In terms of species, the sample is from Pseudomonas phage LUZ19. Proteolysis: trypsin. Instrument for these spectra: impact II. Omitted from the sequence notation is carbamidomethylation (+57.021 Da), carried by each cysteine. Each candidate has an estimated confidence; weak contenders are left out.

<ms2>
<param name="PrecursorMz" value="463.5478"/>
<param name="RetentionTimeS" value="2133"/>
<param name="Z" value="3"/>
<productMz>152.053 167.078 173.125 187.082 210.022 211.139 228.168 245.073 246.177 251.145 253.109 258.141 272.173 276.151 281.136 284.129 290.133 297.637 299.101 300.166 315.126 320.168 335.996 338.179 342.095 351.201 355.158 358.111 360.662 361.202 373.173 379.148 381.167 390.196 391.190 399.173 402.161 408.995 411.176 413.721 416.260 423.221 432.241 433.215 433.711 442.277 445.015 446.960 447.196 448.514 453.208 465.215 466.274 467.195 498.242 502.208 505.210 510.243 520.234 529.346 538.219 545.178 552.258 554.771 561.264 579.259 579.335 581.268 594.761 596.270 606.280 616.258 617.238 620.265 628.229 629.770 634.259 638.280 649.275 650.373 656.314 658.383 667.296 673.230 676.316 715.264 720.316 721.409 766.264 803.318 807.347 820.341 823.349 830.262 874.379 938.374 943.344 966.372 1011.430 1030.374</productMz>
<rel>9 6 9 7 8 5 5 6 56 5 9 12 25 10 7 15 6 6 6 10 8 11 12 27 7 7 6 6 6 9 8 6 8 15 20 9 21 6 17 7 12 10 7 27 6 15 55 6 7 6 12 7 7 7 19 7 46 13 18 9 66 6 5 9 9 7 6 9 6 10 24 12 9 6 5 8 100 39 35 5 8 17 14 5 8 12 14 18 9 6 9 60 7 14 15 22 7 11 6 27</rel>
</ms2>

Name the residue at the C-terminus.
K (lysine).

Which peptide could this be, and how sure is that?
{"ISLHDM(ox)DEADVK": "99%"}

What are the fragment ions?
228.17 (y2-H2O) | 246.18 (y2) | 361.20 (y3) | 432.24 (y4) | 538.22 (y9^2) | 594.76 (y10^2) | 606.28 (y11-CH4SO^2) | 629.77 (y11-NH3^2) | 638.28 (y11^2) | 676.32 (y6) | 823.35 (y7) | 874.38 (y8-CH4SO) | 938.37 (y8) | 1011.43 (y9-CH4SO)

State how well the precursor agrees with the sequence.
The theoretical value, m/z 463.5503, yields a relative error of -5.3 ppm.

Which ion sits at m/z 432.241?
m/z 432.241: y4, the last 4 residues (ADVK), charge 1+.